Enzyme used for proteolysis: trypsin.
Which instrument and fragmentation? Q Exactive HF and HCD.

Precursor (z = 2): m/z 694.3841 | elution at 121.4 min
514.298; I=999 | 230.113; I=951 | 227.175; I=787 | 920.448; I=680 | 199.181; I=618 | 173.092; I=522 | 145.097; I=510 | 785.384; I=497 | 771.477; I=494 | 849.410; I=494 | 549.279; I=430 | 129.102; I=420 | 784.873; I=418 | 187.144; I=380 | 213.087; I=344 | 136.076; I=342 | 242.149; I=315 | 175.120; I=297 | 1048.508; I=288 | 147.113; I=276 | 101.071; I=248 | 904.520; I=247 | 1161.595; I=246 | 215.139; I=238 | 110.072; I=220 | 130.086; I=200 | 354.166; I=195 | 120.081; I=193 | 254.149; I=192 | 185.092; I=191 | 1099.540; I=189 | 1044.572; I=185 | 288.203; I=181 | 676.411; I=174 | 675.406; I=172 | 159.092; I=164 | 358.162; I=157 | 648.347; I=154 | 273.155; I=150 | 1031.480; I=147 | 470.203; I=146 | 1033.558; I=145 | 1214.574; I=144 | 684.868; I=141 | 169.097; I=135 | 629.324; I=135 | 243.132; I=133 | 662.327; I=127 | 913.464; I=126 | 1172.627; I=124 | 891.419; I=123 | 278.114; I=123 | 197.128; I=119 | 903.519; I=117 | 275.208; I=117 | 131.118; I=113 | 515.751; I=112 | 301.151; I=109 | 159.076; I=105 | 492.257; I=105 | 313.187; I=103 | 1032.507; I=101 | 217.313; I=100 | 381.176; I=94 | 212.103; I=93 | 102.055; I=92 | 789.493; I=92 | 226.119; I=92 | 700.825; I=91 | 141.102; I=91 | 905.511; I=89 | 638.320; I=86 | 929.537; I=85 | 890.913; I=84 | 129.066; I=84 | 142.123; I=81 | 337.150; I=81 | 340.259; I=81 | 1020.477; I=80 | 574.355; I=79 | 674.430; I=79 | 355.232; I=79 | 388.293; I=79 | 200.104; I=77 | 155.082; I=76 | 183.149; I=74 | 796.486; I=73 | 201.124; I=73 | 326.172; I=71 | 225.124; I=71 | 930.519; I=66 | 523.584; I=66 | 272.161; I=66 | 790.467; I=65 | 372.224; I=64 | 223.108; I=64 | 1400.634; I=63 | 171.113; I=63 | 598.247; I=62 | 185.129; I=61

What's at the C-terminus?
Arginine [R].

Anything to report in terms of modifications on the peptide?
No reportable modification.

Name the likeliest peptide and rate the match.
#1 LLLQAGYDPELR, 99%

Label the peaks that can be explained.
175.12 (y1 +R), 288.20 (y2 +L), 514.30 (y4 +PE), 629.32 (y5 +D), 849.41 (y7 +GY), 920.45 (y8 +A), 1048.51 (y9 +Q), 1161.60 (y10 +L), 227.18 (b2 +LL), 340.26 (b3 +L), 1031.48 (y9-NH3), 515.75 (y9-H2O²⁺), 199.18 (a2), 313.19 (internal LQA), 355.23 (internal LLQ), 101.07 (imm. Q), 102.06 (imm. E), 136.08 (imm. Y)
Apparently also in the isolation window: TAGAPDPAWDWQHVGPGYR (3+), giving 173.09 (b2), 230.11 (b3), 301.15 (b4), 492.26 (y4), 549.28 (y5), 648.35 (y6), 913.46 (y8), 1099.54 (y9), 1214.57 (y10)